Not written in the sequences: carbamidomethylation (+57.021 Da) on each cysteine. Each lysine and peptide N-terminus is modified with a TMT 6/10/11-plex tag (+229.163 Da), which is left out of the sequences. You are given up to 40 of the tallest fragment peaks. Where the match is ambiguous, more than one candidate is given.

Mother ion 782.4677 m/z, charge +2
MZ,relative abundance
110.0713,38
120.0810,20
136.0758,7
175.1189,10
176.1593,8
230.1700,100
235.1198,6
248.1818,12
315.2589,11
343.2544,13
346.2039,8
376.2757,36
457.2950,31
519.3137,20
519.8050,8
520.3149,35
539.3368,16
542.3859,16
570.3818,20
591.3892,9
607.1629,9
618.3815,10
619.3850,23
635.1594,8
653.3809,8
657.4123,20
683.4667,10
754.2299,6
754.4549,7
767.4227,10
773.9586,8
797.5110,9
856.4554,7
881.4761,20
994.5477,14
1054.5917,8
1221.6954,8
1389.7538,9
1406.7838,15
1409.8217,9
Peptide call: LNILNNNYK [99%]
Modified residues: only the fixed ones
Chemical formula: C65[13C]8H120N16[15N]2O19
Explained intensity: 52%
Cleavages seen: 8 of 8
Species: Homo sapiens
Neutral mass: 1562.921 Da
Order not fixed by the main ion series: none
Fragment assignments: 136.08: immonium Y, 230.17: intact tag, 315.26: a1, 343.25: b1, 376.28: y1, 457.30: b2, 539.34: y2, 542.39: a3, 570.38: b3, 653.38: y3, 683.47: b4, 767.42: y4, 773.96: p-NH3 2+, 797.51: b5, 881.48: y5, 994.55: y6, 1221.70: y8

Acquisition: Sample: Homo sapiens. Sample conditions: material: vitreous humor. The proteins were cleaved with trypsin. Precursors were fragmented using HCD; instrument: Orbitrap Exploris 480.